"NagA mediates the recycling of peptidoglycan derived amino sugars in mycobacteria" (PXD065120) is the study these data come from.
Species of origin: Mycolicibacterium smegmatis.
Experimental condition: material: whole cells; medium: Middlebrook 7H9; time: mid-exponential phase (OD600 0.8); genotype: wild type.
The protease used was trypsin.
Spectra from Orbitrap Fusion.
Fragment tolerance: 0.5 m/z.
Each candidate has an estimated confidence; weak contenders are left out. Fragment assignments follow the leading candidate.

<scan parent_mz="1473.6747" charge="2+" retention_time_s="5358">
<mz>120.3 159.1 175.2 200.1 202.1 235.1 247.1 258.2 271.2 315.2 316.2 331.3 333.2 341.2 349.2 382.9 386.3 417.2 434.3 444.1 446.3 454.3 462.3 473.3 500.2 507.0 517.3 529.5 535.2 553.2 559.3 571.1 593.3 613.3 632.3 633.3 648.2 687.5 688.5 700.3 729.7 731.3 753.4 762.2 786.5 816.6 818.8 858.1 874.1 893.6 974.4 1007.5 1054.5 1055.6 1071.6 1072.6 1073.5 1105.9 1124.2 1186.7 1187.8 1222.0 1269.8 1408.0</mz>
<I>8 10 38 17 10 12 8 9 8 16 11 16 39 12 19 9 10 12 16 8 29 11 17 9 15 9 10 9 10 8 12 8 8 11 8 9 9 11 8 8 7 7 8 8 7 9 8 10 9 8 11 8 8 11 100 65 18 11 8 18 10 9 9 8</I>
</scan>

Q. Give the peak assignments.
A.
y1 +R: 175.2
y3 +SA: 333.2
y4 +I: 446.3
y5 +L: 559.3
y6 +Q: 687.5
y7 +E: 816.6
y9 +GT: 974.4
y10 +P: 1071.6
y11 +D: 1186.7
b2 +FS: 235.1
b3 +N: 349.2
b4 +I: 462.3
b5 +M: 593.3
y3-18: 315.2
y10-17: 1054.5
b3-18: 331.3
a4: 434.3
y10+i: 1072.6
y11+i: 1187.8

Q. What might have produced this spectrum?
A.
- FSNIMDSNSYTGDQSIDPGTEQLISAR, confident, 99%

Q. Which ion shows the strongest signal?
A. It is y10 at m/z 1071.6: the last 10 residues (PGTEQLISAR), charge 1+.